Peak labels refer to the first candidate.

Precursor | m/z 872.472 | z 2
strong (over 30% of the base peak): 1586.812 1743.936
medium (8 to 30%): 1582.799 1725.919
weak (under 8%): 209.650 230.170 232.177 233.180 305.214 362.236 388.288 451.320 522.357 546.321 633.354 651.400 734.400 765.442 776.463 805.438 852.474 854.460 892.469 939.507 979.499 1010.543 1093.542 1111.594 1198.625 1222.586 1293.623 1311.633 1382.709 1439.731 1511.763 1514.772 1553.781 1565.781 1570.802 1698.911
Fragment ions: {"1743.936": "precursor", "362.236": "b1", "451.320": "y1", "1222.586": "b10", "522.357": "y2", "939.507": "y6", "1382.709": "y11", "1293.623": "b11", "805.438": "b6", "734.400": "b5", "1010.543": "y7", "305.214": "whole tag", "852.474": "y5", "765.442": "y4", "892.469": "b7", "633.354": "b4", "1198.625": "y9", "546.321": "b3", "1093.542": "b9", "1111.594": "y8", "651.400": "y3", "979.499": "b8"}
Rank 1: [+304.2071]-GPSSTASSNEAK[+304.2071] (prob. 99%)
PTMs: a TMTpro tag on the N-terminus and a TMTpro tag on K12
Chemical formula: C60[13C]14H124N16[15N]4O27
Calculated monoisotopic mass: 1742.9296 Da
Bond coverage: 10 of 11
Protein: LIM domain-containing protein 2 (LIMD2, A0A9F2QW75)
Species: Python bivittatus
Precursor neutral mass: 1742.929 Da

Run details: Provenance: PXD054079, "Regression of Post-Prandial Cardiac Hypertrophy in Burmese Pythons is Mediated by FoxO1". This sample is of Python bivittatus origin. Proteolysis was carried out with trypsin. Run on Q Exactive HF-X. These are deconvoluted peaks, so an ion of higher charge, the precursor included, can appear at its 1+ m/z.